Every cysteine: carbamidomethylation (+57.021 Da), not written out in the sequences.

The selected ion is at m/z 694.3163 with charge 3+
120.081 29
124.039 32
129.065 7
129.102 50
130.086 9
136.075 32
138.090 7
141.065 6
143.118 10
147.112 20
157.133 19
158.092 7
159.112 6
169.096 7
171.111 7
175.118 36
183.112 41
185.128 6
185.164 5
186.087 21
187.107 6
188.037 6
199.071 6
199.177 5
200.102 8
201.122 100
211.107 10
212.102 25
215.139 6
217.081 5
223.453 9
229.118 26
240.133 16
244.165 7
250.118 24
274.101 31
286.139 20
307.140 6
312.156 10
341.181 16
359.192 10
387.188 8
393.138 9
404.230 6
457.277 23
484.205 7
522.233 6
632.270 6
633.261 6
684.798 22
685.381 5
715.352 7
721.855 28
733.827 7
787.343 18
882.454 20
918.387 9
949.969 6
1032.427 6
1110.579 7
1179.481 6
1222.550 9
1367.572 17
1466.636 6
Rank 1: EVTDGIVSTFNMHQQSCK
P(correct): 0.99
Molecular formula: C86H137N25O31S2
Theoretical neutral mass: 2079.9354 Da
Precursor error: -4.0 ppm
Bond coverage: 10 of 17
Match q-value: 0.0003
Species: Mus musculus
Residues the ladder does not order: E1-V2, T3-I6, S8-T9, H13-Q14, Q15-S16
Annotation: 147.112 [y1]; 307.140 [y2]; 522.233 [y4]; 787.343 [y6]; 918.387 [y7]; 1032.427 [y8]; 1179.481 [y9]; 1367.572 [y11]; 1466.636 [y12]; 733.827 [y12²⁺]; 229.118 [b2]; 129.102 [y1-H2O]; 130.086 [y1-NH3]; 632.270 [y5-H2O]; 633.261 [y5-NH3]; 211.107 [b2-H2O]; 312.156 [b3-H2O]; 484.205 [b5-H2O]; 201.122 [a2]; 274.101 [internal TDG]; 286.139 [internal DGI]; 387.188 [internal TDGI]; 120.081 [F immonium]

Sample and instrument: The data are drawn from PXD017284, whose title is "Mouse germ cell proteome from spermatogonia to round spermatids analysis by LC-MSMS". Sample species: Mus musculus. Conditions of this sample: material: male germ cells; fraction: fraction 2. Peptides were produced with trypsin as the protease. The spectra come from Q Exactive HF, and fragmentation was by HCD.